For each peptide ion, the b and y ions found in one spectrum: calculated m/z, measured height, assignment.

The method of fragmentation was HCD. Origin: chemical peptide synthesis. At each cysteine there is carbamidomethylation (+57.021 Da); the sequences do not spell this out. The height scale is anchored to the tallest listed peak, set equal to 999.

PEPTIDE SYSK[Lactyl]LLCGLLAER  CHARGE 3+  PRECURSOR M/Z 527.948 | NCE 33
175.119 439 y1
251.103 180 b2
304.162 103 y2
326.171 95 b5²⁺
375.199 637 y3
488.283 999 y4
538.251 143 b4
601.367 193 y5
651.335 156 b5
658.388 703 y6

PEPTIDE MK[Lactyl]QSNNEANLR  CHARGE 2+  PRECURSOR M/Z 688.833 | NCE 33
175.119 818 y1
288.203 99 y2
332.164 661 b2
402.246 198 y3
460.222 159 b3
473.283 223 y4
602.326 135 y5
716.369 214 y6
917.444 999 y8
1045.502 547 y9

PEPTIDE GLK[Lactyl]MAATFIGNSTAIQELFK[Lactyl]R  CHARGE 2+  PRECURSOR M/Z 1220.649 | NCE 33
171.113 66 b2
175.119 270 y1
371.229 201 b3
375.235 89 y2
522.303 149 y3
635.388 105 y4
764.430 100 y5
892.489 215 y6
1005.573 191 y7
1076.610 122 y8
1177.658 84 y9
1264.690 166 y10
1378.733 149 y11
1435.725 999 b14
1435.754 999 y12
1548.809 399 b15
1548.838 399 y13
1695.906 217 y14
1796.954 229 y15

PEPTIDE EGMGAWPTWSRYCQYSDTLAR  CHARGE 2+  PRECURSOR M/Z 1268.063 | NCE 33
175.119 468 y1
246.156 88 y2
359.240 122 y3
460.288 999 y4
1016.429 85 b9
1259.563 362 b11

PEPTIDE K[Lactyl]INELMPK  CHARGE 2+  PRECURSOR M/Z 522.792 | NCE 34
147.113 225 y1
244.166 999 y2
314.207 133 b2
375.206 194 y3
428.250 72 b3
488.290 84 y4
557.293 157 b4
617.333 52 y5
670.377 64 b5
731.376 498 y6
844.460 147 y7